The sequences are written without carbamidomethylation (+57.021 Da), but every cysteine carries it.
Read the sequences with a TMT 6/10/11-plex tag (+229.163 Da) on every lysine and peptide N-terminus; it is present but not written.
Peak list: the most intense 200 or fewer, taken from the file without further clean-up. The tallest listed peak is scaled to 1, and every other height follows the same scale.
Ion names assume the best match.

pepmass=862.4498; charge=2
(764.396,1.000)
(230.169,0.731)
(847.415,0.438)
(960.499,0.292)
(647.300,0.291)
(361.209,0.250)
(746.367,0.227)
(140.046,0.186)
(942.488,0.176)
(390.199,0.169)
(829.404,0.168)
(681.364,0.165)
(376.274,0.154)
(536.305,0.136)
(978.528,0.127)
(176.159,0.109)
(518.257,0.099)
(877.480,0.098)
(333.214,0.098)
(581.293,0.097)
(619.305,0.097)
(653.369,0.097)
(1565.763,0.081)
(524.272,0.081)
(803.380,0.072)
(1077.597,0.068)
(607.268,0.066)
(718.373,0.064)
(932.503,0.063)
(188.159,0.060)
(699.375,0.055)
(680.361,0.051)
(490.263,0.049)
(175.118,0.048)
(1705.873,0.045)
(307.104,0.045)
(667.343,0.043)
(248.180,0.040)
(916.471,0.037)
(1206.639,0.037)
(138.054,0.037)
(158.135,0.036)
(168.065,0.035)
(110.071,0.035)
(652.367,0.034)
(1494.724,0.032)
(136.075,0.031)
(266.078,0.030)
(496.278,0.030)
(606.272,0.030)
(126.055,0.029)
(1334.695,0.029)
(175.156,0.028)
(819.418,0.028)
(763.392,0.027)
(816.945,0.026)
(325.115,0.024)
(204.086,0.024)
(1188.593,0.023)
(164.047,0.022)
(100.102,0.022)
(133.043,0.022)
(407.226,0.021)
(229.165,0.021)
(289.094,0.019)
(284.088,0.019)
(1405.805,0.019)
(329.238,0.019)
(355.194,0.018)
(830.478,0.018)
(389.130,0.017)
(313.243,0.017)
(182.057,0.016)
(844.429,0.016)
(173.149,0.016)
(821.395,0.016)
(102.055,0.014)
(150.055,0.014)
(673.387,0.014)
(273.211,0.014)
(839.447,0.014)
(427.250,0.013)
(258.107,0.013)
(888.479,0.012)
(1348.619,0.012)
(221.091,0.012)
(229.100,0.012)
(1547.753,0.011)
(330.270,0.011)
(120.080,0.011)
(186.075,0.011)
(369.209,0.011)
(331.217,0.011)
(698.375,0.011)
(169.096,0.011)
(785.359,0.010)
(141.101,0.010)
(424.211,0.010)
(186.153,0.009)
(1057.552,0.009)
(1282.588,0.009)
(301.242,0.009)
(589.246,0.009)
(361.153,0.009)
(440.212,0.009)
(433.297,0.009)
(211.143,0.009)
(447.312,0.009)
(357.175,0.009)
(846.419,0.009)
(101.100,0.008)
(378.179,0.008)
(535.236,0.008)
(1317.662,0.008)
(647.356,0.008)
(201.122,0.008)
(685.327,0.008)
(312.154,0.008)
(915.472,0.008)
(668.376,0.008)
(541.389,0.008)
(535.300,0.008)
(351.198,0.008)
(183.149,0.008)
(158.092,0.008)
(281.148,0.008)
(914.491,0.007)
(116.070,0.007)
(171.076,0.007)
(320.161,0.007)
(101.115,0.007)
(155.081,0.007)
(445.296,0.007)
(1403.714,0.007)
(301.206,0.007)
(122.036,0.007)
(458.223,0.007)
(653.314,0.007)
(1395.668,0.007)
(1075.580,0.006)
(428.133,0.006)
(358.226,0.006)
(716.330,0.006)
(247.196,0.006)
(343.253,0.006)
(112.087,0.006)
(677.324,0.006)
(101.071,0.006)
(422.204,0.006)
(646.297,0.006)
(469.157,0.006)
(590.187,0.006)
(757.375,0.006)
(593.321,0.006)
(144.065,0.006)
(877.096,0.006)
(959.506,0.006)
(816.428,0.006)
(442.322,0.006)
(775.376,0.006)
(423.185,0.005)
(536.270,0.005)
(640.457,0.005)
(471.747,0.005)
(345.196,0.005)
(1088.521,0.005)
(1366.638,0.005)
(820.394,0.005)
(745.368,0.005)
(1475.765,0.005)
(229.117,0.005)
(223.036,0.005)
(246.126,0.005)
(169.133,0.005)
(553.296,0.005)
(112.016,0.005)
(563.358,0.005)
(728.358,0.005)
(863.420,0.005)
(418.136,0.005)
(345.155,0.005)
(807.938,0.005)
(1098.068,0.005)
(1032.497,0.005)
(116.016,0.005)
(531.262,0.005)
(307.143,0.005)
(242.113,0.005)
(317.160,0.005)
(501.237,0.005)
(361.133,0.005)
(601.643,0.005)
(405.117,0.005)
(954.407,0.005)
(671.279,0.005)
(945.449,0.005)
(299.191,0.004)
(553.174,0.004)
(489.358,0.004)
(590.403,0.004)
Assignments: 376.274 is y1, 536.305 is y2, 667.343 is y3, 764.396 is y4, 877.480 is y5, 978.528 is y6, 1077.597 is y7, 1206.639 is y8, 1334.695 is y9, 390.199 is b1, 518.257 is b2, 647.300 is b3, 746.367 is b4, 847.415 is b5, 960.499 is b6, 1057.552 is b7, 1188.593 is b8, 1348.619 is b9, 1317.662 is y9-NH3, 728.358 is b4-H2O, 829.404 is b5-H2O, 942.488 is b6-H2O, 490.263 is a2, 619.305 is a3, 718.373 is a4, 819.418 is a5, 932.503 is a6, 183.149 is IP-CO internal, 201.122 is VT internal, 211.143 is IP internal, 229.100 is PM internal, 229.117 is EV internal, 258.107 is QE internal, 357.175 is QEV internal, 389.130 is PMC internal, 458.223 is QEVT internal, 101.071 is immonium Q, 102.055 is immonium E, 133.043 is immonium C(cam), 230.169 is tag ion
Peptide call: CQEVTIPMCK (very strong)
PTMs: only the fixed ones | Monoisotopic mass: 1722.8873 Da | Precursor error: -1.3 ppm | Intensity explained: 60% | Backbone bonds with an ion: 9 of 9 | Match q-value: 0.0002 | Measured neutral mass: 1722.885 Da

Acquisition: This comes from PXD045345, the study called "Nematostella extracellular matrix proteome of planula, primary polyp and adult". The sample under study is from Nematostella vectensis. Sample conditions: material: decellularized mesoglea (extracellular matrix). Proteins were digested with trypsin. Recorded on Q Exactive.